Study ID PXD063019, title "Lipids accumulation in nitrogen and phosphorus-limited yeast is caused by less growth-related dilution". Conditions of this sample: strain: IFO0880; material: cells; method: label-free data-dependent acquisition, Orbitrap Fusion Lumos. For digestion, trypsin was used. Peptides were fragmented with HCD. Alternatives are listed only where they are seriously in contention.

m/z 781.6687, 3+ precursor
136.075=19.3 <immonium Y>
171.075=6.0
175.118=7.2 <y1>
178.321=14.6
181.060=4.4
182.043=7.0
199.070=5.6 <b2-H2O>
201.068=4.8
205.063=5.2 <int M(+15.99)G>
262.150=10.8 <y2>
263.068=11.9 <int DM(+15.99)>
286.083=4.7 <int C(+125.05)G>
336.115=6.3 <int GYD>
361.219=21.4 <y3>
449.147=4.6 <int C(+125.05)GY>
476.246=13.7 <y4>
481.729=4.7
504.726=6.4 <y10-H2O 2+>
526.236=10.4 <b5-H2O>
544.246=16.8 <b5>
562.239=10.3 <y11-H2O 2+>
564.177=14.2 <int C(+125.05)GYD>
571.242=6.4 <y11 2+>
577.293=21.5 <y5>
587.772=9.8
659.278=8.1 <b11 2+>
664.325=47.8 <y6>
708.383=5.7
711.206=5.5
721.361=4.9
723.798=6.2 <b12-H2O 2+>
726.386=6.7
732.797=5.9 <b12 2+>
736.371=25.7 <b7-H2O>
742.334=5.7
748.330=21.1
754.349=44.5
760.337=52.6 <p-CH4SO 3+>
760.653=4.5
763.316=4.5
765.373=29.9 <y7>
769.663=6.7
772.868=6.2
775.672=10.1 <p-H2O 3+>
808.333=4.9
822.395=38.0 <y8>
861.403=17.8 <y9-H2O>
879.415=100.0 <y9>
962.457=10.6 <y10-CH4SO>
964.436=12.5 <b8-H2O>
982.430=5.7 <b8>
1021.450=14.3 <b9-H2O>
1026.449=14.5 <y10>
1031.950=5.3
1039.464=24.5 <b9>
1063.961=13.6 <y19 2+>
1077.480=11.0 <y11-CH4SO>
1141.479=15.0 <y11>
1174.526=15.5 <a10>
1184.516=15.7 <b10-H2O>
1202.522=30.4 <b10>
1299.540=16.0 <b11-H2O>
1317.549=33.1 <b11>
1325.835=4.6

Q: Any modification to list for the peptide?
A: Yes, the peptide bears N-ethylmaleimide on C8 and oxidation on M12.

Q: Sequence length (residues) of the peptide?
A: 21 residues.

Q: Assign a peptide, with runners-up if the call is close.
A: ESGNRPIC(+125.05)GYDM(+15.99)GGTSTDVSR
ID confidence: 0.99
Alternative assignments: none in contention

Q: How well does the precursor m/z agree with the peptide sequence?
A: A theoretical m/z of 781.6707 puts the error at -2.6 ppm.

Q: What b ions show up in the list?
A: b5, b8, b9, b10, b11 and b12.